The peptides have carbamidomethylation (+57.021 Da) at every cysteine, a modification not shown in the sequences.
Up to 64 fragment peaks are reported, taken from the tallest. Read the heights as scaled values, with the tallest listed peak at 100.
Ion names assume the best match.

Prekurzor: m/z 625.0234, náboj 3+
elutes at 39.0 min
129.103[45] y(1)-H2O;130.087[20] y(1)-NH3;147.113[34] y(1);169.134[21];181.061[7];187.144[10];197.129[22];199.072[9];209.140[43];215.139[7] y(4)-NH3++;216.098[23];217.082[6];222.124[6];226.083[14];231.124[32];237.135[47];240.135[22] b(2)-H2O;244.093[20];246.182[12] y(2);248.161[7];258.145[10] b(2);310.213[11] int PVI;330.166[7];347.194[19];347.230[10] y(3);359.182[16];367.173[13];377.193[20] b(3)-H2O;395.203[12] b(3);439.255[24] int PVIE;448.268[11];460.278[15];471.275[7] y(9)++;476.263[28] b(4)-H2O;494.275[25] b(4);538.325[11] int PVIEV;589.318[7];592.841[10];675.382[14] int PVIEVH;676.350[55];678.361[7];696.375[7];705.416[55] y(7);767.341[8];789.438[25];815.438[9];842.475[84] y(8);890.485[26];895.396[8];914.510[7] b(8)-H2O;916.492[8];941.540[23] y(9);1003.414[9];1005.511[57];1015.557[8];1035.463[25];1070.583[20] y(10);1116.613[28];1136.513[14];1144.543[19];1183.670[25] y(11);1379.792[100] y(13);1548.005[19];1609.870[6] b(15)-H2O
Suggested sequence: EKHVPVIEVHGTTVTVK
Chance of being right: 99%
Competing matches: none close
Mass error: +0.8 ppm
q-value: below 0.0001
Source protein: Desulfoferrodoxin (dfx, A0A0B7GX85)
Order not shown by the fragments: E1-K2, P5-V6, G11-V14

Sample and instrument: The sample: organism: Treponema phagedenis; material: cell pellet. For digestion, trypsin was used. The mass spectrometer used for acquisition was Q Exactive.